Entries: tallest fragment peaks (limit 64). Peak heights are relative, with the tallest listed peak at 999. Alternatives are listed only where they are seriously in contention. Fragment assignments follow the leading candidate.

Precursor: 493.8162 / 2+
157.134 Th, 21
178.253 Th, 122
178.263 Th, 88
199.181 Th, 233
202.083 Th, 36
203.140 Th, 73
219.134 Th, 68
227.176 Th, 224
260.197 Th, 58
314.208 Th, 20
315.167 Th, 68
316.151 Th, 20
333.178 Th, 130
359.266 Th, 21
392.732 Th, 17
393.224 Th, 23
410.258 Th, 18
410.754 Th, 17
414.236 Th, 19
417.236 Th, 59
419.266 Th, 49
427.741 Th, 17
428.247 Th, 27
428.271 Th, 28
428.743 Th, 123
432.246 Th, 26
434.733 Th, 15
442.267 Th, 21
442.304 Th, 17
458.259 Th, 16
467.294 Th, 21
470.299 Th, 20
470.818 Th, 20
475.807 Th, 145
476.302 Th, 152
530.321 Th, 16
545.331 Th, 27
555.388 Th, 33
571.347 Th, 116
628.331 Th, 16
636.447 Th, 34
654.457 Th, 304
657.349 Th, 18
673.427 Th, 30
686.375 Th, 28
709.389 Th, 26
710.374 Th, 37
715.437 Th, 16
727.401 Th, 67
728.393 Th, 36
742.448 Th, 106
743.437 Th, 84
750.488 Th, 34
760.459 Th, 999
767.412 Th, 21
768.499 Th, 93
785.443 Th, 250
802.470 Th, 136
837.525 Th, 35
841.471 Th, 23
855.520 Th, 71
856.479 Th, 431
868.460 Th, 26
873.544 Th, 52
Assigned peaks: 219.134 (y2 +SL); 333.178 (y3 +N); 432.246 (y4 +V); 545.331 (y5 +L); 673.427 (y6 +K); 760.459 (y7 +S); 873.544 (y8 +L); 227.176 (b2 +IL); 314.208 (b3 +S); 442.304 (b4 +K); 555.388 (b5 +L); 654.457 (b6 +V); 768.499 (b7 +N); 428.271 (b8^2 +S); 315.167 (y3-H2O); 316.151 (y3-NH3); 414.236 (y4-H2O); 742.448 (y7-H2O); 743.437 (y7-NH3); 636.447 (b6-H2O); 750.488 (b7-H2O); 837.525 (b8-H2O); 419.266 (b8-H2O^2); 199.181 (a2); 202.083 (int(NS))
Candidates, best first:
1) ILSKLVNSL (high)
Monoisotopic mass: 985.6172 Da
Mass error: +0.7 ppm
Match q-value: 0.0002
Source protein: Transgelin (TAGLN, Q01995)
Organism: Homo sapiens
Likely co-fragmented peptide: KLSEIDVAL, 2+, precursor 494.29. Ions: 203.140 (y2); 417.236 (y4); 458.259 (b4); 530.321 (y5); 571.347 (b5); 686.375 (b6); 785.443 (b7); 856.479 (b8)

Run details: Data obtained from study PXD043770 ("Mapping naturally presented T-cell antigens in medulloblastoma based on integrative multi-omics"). Sample origin: Homo sapiens. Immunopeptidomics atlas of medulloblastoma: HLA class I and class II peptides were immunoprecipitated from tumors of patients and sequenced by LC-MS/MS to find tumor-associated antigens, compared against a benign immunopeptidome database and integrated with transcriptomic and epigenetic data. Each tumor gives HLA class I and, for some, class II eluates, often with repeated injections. Experimental condition: material: brain tumor tissue; clinical group: medulloblastoma; extract: HLA class I immunoprecipitation (W6/32). Undigested sample; no protease applied. MS2 spectra: CID, acquired on Orbitrap Fusion Lumos.